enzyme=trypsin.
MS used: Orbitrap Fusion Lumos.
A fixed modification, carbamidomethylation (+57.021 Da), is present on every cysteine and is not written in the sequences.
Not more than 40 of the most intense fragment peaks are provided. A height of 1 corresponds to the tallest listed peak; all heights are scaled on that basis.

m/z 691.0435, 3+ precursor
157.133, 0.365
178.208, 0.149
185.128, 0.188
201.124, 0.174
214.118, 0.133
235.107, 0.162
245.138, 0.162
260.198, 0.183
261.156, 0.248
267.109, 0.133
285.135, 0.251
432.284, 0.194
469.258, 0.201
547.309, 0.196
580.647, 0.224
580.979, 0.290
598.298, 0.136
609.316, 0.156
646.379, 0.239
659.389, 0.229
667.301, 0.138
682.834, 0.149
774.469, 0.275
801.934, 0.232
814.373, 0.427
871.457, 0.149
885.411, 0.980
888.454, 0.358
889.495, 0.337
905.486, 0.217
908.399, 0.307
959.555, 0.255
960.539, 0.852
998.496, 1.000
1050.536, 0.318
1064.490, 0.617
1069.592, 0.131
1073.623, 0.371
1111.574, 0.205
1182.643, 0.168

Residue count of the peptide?
Length: 19 residues.

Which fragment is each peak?
260.198 y2, 432.284 y4, 547.309 y5, 646.379 y6, 774.469 y7, 889.495 y8, 960.539 y9, 1073.623 y10, 801.934 y15(2+), 580.647 y16(3+), 185.128 b2, 469.258 b4, 598.298 b5, 814.373 b7, 885.411 b8, 998.496 b9, 1111.574 b10, 157.133 a2, 267.109 internal HE, 285.135 internal FH, 580.979 y16(3+)+i

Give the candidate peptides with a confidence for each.
AIFHETDALIAN(deam)KVDTALK
Chance of being right: 0.99
Also possible: none in contention